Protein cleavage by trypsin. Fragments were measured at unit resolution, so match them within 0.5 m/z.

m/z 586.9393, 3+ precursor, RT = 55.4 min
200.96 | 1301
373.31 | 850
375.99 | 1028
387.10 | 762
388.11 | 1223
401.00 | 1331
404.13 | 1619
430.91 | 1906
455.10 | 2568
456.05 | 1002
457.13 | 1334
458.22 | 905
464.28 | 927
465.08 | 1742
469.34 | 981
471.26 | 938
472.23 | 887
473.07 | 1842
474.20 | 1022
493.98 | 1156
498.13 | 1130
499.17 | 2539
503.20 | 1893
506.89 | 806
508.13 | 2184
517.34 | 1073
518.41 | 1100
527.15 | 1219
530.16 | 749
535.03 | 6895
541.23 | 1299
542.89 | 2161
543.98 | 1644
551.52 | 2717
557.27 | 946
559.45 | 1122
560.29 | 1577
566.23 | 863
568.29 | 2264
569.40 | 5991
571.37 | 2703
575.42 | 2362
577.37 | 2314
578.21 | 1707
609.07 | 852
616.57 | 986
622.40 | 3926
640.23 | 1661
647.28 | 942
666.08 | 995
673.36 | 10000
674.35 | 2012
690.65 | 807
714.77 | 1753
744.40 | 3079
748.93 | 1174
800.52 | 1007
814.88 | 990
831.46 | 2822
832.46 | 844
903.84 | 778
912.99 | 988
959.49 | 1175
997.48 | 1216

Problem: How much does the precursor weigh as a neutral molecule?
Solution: It comes to 1757.796 Da, via (m/z − 1.00728) × 3.

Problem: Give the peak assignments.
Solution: y4 at 388.11 | a4 or b8-H2O++ at 499.17 | y5 at 503.20 | b8++ at 508.13 | b4 at 527.15 | b9-H2O++ at 535.03 | y11++ at 560.29 | b5 at 640.23 | y7 at 673.36 | y7 M+1 at 674.35 | b13++ at 714.77 | y8 at 744.40 | y14++ at 748.93 | y9 at 831.46 | y9 M+1 at 832.46 | y10 at 959.49

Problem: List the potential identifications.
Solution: DM[Oxidation]YTIC[Carbamidomethyl]QSAGLDGLAK
Estimated probability: 99%

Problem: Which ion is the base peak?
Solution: That's y7 at m/z 673.36, in other words the last 7 residues (GLDGLAK), charge 1+.